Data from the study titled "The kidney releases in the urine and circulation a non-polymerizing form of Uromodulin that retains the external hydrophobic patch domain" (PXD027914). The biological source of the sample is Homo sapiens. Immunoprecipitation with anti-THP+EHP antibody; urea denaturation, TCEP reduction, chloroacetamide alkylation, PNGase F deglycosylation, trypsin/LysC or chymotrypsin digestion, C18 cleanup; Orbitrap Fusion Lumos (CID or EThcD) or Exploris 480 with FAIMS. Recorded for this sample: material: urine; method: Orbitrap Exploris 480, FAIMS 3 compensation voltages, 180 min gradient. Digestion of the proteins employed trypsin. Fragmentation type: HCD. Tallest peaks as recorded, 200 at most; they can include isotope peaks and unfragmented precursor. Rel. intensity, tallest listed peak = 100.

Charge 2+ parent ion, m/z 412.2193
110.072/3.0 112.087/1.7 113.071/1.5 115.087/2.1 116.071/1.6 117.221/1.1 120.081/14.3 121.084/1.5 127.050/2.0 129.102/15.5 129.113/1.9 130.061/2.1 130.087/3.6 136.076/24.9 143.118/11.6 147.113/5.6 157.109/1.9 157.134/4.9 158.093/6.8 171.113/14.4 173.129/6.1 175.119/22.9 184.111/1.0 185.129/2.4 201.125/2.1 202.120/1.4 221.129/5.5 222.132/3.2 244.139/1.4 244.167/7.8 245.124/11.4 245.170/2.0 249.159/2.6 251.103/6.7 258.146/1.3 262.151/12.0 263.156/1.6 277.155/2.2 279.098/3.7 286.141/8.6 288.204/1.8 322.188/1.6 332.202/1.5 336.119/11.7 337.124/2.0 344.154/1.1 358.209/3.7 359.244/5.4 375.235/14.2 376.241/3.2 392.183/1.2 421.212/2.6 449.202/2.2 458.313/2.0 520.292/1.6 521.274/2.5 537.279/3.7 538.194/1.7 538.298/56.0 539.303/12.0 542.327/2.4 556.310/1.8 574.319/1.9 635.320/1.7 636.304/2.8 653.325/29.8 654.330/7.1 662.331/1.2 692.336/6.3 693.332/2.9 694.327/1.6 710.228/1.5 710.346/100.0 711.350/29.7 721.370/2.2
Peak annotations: 112.087: immonium R-NH3 | 129.113: immonium R | 136.076: immonium Y | 143.118: a2 | 157.109: y1-H2O | 158.093: y1-NH3 | 171.113: b2 | 173.129: int LS-CO | 175.119: y1 | 201.125: int LS | 244.139: y2-H2O | 245.124: y2-NH3 | 249.159: int YL-CO | 251.103: int DY-CO | 258.146: a3 | 262.151: y2 | 263.156: y2 M+1 | 277.155: int YL | 279.098: int DY | 286.141: b3 | 336.119: int GDY | 337.124: int GDY M+1 | 358.209: y3-NH3 | 375.235: y3 | 376.241: y3 M+1 | 392.183: int DYL | 449.202: b4 | 520.292: y4-H2O | 521.274: y4-NH3 | 538.298: y4 | 539.303: y4 M+1 | 635.320: y5-H2O | 636.304: y5-NH3 | 653.325: y5 | 654.330: y5 M+1 | 692.336: y6-H2O | 710.346: y6 | 711.350: y6 M+1
Best hit: LGDYLSR - 99%
Share of listed intensity explained: 78%
Source protein: N-acetylmuramoyl-L-alanine amidase (PGLYRP2, Q96PD5)
Location: 282-288
Species: Homo sapiens
Neutral mass: 822.424 Da
Peptide ends: one end was not made by the enzyme